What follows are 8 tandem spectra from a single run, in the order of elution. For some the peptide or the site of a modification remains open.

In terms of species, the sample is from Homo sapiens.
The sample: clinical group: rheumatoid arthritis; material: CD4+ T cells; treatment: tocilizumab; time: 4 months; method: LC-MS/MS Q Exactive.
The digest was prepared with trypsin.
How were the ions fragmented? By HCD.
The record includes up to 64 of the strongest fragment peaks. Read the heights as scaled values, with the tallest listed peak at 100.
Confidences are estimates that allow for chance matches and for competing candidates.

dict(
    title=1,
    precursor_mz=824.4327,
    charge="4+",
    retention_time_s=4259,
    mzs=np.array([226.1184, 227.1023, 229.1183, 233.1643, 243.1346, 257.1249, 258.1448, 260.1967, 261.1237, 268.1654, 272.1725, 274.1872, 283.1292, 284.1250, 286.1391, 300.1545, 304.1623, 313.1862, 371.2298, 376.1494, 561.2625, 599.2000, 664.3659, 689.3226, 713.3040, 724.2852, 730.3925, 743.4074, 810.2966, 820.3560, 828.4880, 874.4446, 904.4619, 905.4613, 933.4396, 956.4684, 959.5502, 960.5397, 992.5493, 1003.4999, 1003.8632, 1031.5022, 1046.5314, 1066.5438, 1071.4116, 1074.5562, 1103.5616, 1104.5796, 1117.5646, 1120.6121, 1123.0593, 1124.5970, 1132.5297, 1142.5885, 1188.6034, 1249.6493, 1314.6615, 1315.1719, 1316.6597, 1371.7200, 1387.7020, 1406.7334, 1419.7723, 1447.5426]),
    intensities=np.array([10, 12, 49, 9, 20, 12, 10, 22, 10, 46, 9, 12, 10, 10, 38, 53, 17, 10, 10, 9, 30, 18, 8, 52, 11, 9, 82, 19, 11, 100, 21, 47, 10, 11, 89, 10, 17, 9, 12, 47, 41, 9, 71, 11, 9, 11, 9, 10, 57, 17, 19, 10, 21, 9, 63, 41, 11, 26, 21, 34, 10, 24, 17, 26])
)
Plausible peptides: {"VGEPVALSEEERLKLAQQQAALLMQQEER picked at isotope +1": "probable"}
From protein: Splicing factor 3B subunit 2 (SF3B2, Q13435)
Fragment ions: y2 +ER (304.16), y4 +QE (561.26), y5 +Q (689.32), y6 +M (820.36), y7 +L (933.44), y8 +L (1046.53), y9 +A (1117.56), y10 +A (1188.60), y11 +Q (1316.66), y22++ (1314.66), y24++ +AL (1406.73), b3 +VGE (286.14), b21++ (1124.60), a3 (258.14), int. PVA (268.17), int. GEP (284.13), int. LAQ (313.19), int. VALS (371.23), y22++ isotope (1315.17)

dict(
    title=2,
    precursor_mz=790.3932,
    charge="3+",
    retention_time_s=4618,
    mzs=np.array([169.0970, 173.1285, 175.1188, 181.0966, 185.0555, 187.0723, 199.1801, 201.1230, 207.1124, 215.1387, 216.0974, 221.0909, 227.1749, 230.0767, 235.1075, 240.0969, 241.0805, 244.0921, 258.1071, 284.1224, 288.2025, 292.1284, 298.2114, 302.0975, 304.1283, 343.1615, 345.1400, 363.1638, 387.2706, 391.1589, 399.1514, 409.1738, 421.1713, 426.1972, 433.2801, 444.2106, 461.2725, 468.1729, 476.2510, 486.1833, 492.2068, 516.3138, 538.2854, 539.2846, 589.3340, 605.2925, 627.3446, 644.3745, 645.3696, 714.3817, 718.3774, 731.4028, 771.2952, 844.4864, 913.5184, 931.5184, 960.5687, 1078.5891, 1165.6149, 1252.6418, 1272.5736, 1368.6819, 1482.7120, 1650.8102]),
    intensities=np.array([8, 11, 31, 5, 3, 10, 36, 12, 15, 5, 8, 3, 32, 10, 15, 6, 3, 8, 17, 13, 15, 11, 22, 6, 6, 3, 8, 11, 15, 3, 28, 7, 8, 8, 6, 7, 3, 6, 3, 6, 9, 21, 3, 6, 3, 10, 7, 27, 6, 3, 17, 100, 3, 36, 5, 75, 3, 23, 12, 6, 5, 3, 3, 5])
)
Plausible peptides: {"LIAYQEPADDSSFSLSQEVLR picked at isotope +1": "probable"}
From protein: Stimulator of interferon genes protein (STING1, Q86WV6)
Fragment ions: y1 +R (175.12), y2 +L (288.20), y3 +V (387.27), y4 +E (516.31), y5 +Q (644.37), y6 +S (731.40), y7 +L (844.49), y8 +S (931.52), y9 +F (1078.59), y10 +S (1165.61), y11 +S (1252.64), y13 +DD (1482.71), y15 +PA (1650.81), b2 +LI (227.17), b3 +A (298.21), b4 +Y (461.27), b5 +Q (589.33), b6 +E (718.38), y5-NH3 (627.34), y6-NH3 (714.38), y8-H2O (913.52), b12-H2O (1272.57), a2 (199.18), a4 (433.28), int. PA (169.10), int. SL-CO (173.13), int. AD (187.07), int. SL (201.12), int. AY-CO (207.11), int. SQ (216.10), int. AY (235.11), int. QE-H2O (240.10), int. QE (258.11), int. PAD (284.12), int. YQ (292.13), int. ADD (302.10), int. SQE (345.14), int. AYQ (363.16), int. PADD (399.15), int. SSFS (409.17), int. YQE (421.17), int. QEPA (426.20), int. SQEV (444.21), int. IAYQ (476.25), int. PADDS (486.18), int. AYQE (492.21)

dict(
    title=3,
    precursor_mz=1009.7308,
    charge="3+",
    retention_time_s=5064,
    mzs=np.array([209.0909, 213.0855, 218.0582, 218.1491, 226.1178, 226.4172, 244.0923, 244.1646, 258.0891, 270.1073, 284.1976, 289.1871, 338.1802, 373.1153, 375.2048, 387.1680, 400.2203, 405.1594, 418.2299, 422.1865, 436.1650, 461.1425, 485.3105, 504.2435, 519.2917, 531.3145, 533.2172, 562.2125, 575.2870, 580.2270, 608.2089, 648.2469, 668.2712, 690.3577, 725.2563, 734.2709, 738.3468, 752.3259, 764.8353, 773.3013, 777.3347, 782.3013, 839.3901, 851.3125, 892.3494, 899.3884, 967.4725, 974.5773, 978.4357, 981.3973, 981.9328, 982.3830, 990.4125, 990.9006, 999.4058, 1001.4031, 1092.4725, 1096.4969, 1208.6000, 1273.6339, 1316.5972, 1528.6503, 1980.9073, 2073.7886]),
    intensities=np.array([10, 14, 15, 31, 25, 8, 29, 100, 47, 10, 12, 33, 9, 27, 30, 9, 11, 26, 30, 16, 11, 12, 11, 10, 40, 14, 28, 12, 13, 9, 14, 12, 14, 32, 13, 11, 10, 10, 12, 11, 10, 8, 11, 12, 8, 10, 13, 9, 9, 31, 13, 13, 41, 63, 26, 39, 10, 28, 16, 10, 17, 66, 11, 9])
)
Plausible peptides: {"GC(+57.02)QDFGWDPC(+57.02)FQ(+0.98)PDGYEQTYAEMPK": "likely", "GC(+57.02)QDFGWDPC(+57.02)FQPDGYEQTYAEMPK picked at isotope +1": "unlikely"}
The 1 Da shift has two readings: isotope or deamidation.
From protein: Inosine triphosphate pyrophosphatase (ITPA, Q9BY32)
Fragment ions, assuming the first: y2 +PK (244.16), y3 +M (375.20), y4 +E (504.24), y5 +A (575.29), y6 +Y (738.35), y7 +T (839.39), y8 +Q (967.47), y9 +E (1096.50), y11 +GY (1316.60), y13 +PD (1528.65), y13++ (764.84), b2 +GC(+57.02) (218.06), b4 +QD (461.14), b5 +F (608.21), b7 +GW (851.31), int. PDG (270.11), int. DPC(+57.02) (373.12), int. PC(+57.02)F (405.16), int. PDGYE (562.21)

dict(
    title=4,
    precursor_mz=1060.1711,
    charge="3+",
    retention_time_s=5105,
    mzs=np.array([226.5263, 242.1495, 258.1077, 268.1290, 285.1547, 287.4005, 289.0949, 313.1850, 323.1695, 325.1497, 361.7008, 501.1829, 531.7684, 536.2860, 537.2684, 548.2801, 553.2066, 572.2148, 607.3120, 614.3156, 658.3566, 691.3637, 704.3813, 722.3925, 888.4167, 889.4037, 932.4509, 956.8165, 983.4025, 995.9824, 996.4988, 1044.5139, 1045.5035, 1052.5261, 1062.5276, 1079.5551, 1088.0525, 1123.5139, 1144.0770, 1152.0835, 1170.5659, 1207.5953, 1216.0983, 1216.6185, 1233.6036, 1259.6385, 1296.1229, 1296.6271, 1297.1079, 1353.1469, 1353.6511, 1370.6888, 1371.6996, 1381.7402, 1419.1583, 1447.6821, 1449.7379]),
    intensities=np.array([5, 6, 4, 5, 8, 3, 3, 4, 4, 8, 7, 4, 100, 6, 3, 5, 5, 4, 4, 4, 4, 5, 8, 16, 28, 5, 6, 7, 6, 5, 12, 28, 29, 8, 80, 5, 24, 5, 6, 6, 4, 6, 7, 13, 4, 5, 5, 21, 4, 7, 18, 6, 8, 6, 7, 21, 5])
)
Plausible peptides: {"GNLGMN(+0.98)C(+57.02)QQALQTLIQETDPGADYRIDR": "unlikely", "GNLGMNC(+57.02)Q(+0.98)QALQTLIQETDPGADYRIDR": "unlikely", "GNLGMNC(+57.02)QQALQTLIQETDPGADYRIDR picked at isotope +1": "unlikely"}
From protein: Golgi apparatus protein 1 (GLG1, Q92896)
Fragment ions, assuming the first: y5 (722.39), y5++ (361.70), y9 (1062.53), y9++ (531.77), y17++ (995.98), y18++ +L (1052.53), y19++ +A (1088.05), y20++ +Q (1152.08), y21++ +Q (1216.10), y22++ +C(+57.02) (1296.12), y23++ +N(+0.98) (1353.65), y24++ +M (1419.16), y25++ +G (1447.68), b3 +GNL (285.15), y5-H2O (704.38), y9-H2O (1044.51), y9-NH3 (1045.50), y21-NH3++ (1207.60), b3-NH3 (268.13), b4-NH3 (325.15), int. LQ (242.15), int. QE (258.11), int. C(+57.02)Q (289.09), int. QAL (313.19), int. DYRI (548.28)

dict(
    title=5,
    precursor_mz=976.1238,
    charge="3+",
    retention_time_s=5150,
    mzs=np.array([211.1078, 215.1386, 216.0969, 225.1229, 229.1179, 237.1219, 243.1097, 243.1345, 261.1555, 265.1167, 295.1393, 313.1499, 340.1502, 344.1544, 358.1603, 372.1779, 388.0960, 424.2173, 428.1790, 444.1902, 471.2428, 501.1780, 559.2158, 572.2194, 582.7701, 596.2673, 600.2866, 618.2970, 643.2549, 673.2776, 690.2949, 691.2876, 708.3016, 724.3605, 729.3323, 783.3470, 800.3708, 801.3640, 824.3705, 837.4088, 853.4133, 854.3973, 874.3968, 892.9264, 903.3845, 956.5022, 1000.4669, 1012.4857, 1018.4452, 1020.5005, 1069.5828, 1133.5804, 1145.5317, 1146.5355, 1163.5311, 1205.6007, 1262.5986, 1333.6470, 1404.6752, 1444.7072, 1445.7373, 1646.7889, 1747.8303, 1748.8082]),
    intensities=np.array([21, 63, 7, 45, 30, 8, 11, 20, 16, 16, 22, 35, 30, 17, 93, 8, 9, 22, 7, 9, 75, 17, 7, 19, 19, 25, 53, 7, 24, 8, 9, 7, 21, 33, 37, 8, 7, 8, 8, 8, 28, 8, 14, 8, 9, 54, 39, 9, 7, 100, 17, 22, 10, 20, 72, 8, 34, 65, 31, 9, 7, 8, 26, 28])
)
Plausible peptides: {"ELDPTNMTYITNQAAVYFEKGDYNK picked at isotope +1": "probable"}
From protein: Stress-induced-phosphoprotein 1 (STIP1, P31948)
Fragment ions: y2 +NK (261.16), y3 +Y (424.22), y5 +GD (596.27), y6 +K (724.36), y7 +E (853.41), y8 +F (1000.47), y9 +Y (1163.53), y10 +V (1262.60), y11 +A (1333.65), y12 +A (1404.68), y14 +NQ (1646.79), y15 +T (1747.83), y17++ +YI (1012.49), b2 +EL (243.13), b3 +D (358.16), y9-H2O (1145.53), b2-H2O (225.12), b3-H2O (340.15), b7-H2O (783.35), a2 (215.14), int. TN (216.10), int. LD (229.12), int. TY-CO (237.12), int. NQ (243.11), int. TY (265.12), int. PTN-H2O (295.14), int. PTN (313.15), int. TNQ (344.15), int. DPTN (428.18), int. PTNM (444.19), int. PTNMTY (708.30), y9-H2O isotope (1146.54)

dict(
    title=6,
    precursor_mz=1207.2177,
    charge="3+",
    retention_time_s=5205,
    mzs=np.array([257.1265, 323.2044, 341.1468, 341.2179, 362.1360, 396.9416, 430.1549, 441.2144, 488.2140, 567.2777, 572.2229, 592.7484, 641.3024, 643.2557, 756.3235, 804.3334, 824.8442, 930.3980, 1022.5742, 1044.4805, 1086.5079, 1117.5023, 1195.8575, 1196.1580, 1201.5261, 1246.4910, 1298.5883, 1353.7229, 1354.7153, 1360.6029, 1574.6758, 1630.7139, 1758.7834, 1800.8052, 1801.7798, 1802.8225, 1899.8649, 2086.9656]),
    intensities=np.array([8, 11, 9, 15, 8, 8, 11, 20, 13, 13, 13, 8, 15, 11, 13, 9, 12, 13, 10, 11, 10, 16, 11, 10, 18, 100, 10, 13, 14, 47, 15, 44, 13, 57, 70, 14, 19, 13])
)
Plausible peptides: {"QVINEGEEPENFFWVGIGAQKPYDDDAEYMK picked at isotope +1": "probable"}
From protein: Protein flightless-1 homolog (FLII, Q13045)
Fragment ions: y3 +YMK (441.21), y5 +AE (641.30), y6 +D (756.32), y10 (1246.49), y14 (1630.71), y16 +GI (1800.81), y17 +V (1899.86), y23++ (1360.60), b3 +QVI (341.22), b3-H2O (323.20), b5-NH3 (567.28), b15-NH3 (1801.78), int. PEN (341.15), int. NEGE (430.15), int. PENF (488.21)

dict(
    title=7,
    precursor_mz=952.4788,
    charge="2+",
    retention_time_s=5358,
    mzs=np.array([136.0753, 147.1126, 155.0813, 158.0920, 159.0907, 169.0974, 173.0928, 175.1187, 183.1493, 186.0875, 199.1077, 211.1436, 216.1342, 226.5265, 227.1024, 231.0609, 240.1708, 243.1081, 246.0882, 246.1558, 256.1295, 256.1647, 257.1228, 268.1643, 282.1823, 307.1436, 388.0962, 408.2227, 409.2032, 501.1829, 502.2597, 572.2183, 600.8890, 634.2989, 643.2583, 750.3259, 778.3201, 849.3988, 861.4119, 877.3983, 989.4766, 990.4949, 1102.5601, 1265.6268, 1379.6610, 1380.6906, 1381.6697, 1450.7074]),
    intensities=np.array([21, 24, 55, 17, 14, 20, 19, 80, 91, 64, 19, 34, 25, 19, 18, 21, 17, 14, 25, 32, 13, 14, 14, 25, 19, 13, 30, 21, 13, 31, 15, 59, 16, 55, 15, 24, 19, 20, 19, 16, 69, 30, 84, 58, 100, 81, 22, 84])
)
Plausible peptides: {"NAGPIANYLQQVMQEAR picked at isotope +1": "probable"}
From protein: Schlafen family member 5 (SLFN5, Q08AF3)
Fragment ions: y1 +R (175.12), y2 +A (246.16), y5 +MQE (634.30), y7 +QV (861.41), y8 +Q (989.48), y9 +L (1102.56), y10 +Y (1265.63), y11 +N (1379.66), y12 +A (1450.71), b2 +NA (186.09), b3 +G (243.11), a2 (158.09), int. GP (155.08), int. PI-CO (183.15), int. PI (211.14), int. QQ (257.12), int. GPI (268.16), int. PIA (282.18), imm Y (136.08)

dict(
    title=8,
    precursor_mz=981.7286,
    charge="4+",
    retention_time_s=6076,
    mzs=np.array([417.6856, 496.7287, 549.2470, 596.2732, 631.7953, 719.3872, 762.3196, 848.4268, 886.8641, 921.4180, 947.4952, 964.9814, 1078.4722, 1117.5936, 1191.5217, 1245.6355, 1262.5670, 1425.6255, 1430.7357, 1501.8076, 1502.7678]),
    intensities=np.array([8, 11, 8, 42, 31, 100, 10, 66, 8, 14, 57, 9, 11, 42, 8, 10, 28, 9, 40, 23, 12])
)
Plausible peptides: {"ALC(+57.02)GFTEAAAQAAYLVGVSDPNSQAGQQGLVEPTQFAR picked at isotope +1": "likely", "ALC(+57.02)GFTEAAAQAAYLVGVSDPN(+0.98)SQAGQQGLVEPTQFAR": "unlikely", "ALC(+57.02)GFTEAAAQAAYLVGVSDPNSQ(+0.98)AGQQGLVEPTQFAR": "unlikely"}
From protein: Talin-1 (TLN1, Q9Y490)
Fragment ions, assuming the first: y6 (719.39), y7 +E (848.43), y8 +V (947.50), y10 +GL (1117.59), y11 +Q (1245.64), y13 +GQ (1430.74), b5 (549.25), b9 (921.42), b13 (1262.57), b14 +Y (1425.63)